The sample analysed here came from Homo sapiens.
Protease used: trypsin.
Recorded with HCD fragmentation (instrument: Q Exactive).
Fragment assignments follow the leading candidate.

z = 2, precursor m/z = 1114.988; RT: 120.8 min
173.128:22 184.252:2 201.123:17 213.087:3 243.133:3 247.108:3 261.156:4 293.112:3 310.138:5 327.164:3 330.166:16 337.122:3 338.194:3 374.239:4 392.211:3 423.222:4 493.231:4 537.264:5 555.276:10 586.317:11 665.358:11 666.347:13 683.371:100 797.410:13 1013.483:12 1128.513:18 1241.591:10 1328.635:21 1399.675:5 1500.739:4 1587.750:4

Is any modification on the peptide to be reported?
Yes. Mods: methylthio (MMTS) blocking on C5.

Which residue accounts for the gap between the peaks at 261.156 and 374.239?
Difference 113.083, in line with leucine or isoleucine (L/I) (residue mass 113.084).

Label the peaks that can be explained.
261.156 (y2 +NK), 374.239 (y3 +L), 586.317 (y5 +PD), 683.371 (y6 +P), 797.410 (y7 +N), 1013.483 (y9 +SE), 1128.513 (y10 +D), 1241.591 (y11 +I), 1328.635 (y12 +S), 1399.675 (y13 +A), 1500.739 (y14 +T), 1587.750 (y15 +S), 201.123 (b2 +SL), 330.166 (b3 +E), 493.231 (b4 +Y), 665.358 (y6-H2O), 666.347 (y6-NH3), 173.128 (a2), 213.087 (int(PD)), 243.133 (int(LE)), 293.112 (int(EY)), 310.138 (int(PPD)), 423.222 (int(PPDL)), 537.264 (int(PPDLN))

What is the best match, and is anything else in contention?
{"SLEYC[Methylthio]STASIDSENPPDLNK": "99%"}

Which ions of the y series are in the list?
y2, y3, y5, y6, y7, y9, y10, y11, y12, y13, y14 and y15.

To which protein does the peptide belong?
DNA-dependent protein kinase catalytic subunit (PRKDC, P78527), residues 3010 to 3029.

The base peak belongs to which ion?
For m/z 683.371, the assignment is y6: the last 6 residues (PPDLNK), charge 1+.

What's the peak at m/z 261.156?
m/z 261.156 is due to y2, that is, the last 2 residues (NK), charge 1+.